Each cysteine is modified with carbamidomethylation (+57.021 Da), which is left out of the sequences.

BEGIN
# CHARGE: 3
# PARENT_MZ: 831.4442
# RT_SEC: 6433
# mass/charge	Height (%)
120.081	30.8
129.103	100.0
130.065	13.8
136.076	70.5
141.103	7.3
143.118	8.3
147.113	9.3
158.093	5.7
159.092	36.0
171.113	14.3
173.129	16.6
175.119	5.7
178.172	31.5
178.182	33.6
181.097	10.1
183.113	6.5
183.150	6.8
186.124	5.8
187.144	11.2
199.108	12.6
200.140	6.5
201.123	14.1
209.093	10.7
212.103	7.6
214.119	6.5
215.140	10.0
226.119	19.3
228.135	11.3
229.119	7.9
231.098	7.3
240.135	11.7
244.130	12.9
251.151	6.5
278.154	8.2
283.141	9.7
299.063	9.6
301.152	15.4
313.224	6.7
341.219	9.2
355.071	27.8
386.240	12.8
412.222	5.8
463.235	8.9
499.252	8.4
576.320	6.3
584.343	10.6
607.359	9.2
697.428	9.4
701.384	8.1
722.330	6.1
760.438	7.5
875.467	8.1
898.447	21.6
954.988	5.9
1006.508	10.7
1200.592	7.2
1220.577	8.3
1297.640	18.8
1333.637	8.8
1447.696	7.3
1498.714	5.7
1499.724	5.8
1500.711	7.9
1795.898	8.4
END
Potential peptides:
- DKGIGLIPTVNSPGHMDAILNAMK, 99%
Precursor mass error: +7.2 ppm
Bonds covered: 14 of 23
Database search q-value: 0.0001
Observed mass: 2491.311 Da
Order taken from the database: D1-K2, I4-L6, P8-V10, N11-S12, G14-H15, A18-I19, N21-A22
Marked peaks:
- 147.113: y1
- 278.154: y2
- 463.235: y4
- 576.320: y5
- 760.438: y7
- 875.467: y8
- 1006.508: y9
- 1200.592: y11
- 1297.640: y12
- 1498.714: y14
- 1795.898: y17
- 898.447: y17^2+
- 954.988: y18^2+
- 244.130: b2
- 301.152: b3
- 584.343: b6
- 697.428: b7
- 129.103: y1-H2O
- 226.119: b2-H2O
- 283.141: b3-H2O
- 199.108: b4-NH3^2+
- 228.135: int. GIG
- 341.219: int. ILN
- 412.222: int. PTVN
- 499.252: int. PTVNS
- 1499.724: y14 iso1

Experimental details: Protein cleavage by trypsin. Spectra were acquired by HCD fragmentation; the instrument was Orbitrap Fusion Lumos.